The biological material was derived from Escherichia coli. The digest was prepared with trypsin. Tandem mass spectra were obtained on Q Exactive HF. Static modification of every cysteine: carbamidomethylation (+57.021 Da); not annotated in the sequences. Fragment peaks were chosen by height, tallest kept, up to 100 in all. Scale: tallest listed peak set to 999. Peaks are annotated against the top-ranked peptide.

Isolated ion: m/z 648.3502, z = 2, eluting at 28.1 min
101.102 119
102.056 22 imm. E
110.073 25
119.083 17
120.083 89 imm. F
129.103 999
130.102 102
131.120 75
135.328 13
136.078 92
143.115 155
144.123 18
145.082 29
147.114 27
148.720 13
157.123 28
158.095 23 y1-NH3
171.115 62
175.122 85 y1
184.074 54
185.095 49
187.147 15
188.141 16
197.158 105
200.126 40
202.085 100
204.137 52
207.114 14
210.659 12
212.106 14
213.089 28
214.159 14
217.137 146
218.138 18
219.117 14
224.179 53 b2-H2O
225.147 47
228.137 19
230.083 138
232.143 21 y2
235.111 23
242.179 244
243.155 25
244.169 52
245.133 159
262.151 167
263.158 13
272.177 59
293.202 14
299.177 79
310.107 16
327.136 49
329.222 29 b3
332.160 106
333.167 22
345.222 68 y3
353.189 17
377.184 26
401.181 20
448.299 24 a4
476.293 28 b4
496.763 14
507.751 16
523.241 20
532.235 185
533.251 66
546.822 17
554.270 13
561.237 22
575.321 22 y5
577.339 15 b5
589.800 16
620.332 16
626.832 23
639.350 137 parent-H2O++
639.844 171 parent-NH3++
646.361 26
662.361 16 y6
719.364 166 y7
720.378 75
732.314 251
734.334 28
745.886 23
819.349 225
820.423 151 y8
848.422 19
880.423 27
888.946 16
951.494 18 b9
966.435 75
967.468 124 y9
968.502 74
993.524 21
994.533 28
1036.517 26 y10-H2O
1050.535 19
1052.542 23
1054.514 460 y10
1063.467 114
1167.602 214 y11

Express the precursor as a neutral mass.
The expression (m/z − 1.00728) × 2 evaluates to 1294.686 Da.

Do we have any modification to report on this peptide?
No modifications to list.

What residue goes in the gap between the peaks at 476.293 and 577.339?
That is a gap of 101.046, so it matches threonine (T) (residue mass 101.048).

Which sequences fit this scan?
KLSFTGSTEIGR 99%

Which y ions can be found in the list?
y1, y2, y3, y5, y6, y7, y8, y9, y10 and y11.

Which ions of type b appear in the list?
b3, b4, b5 and b9.

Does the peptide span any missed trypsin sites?
The peptide has 1, after K1.

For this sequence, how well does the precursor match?
Calculated m/z 648.3513 implies an error of -1.7 ppm.